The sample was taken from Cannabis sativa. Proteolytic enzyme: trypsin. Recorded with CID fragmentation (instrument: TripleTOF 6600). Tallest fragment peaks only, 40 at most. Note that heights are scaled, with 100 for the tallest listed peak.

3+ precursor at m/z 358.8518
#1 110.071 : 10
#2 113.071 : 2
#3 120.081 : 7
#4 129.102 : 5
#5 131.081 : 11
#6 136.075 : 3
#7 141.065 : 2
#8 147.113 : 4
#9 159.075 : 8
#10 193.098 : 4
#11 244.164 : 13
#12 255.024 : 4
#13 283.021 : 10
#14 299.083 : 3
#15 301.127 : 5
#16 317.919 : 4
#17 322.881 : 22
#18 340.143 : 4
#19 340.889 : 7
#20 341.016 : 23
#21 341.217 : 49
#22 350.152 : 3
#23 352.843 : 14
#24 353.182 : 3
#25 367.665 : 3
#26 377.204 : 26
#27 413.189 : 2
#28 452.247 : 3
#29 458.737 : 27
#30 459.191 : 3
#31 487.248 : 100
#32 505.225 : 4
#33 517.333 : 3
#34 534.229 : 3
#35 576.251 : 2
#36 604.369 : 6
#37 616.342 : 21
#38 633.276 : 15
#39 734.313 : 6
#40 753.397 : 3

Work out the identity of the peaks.
147.11 [y1+] | 244.16 [y2+] | 341.22 [y3+] | 616.34 [y5+] | 753.40 [y6+] | 377.20 [y6++] | 458.74 [y7++] | 487.25 [y8++] | 159.08 [b2+] | 459.19 [b4+] | 734.31 [b6+] | 367.67 [b6++] | 129.10 [y1-H2O+] | 452.25 [y4-NH3+] | 141.07 [b2-H2O+] | 131.08 [a2+] | 352.84 [precursor-H2O+++] | 301.13 [YH internal] | 413.19 [HFQ internal] | 576.25 [YHFQ internal] | 110.07 [imm(H)] | 120.08 [imm(F)] | 136.08 [imm(Y)]

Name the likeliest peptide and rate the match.
TGYHFQPPK
Confidence: 99%

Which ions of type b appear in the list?
b2, b4 and b6.

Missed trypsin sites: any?
No missed cleavages.

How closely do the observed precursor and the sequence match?
Theory gives m/z 358.8504; the error is then +3.8 ppm.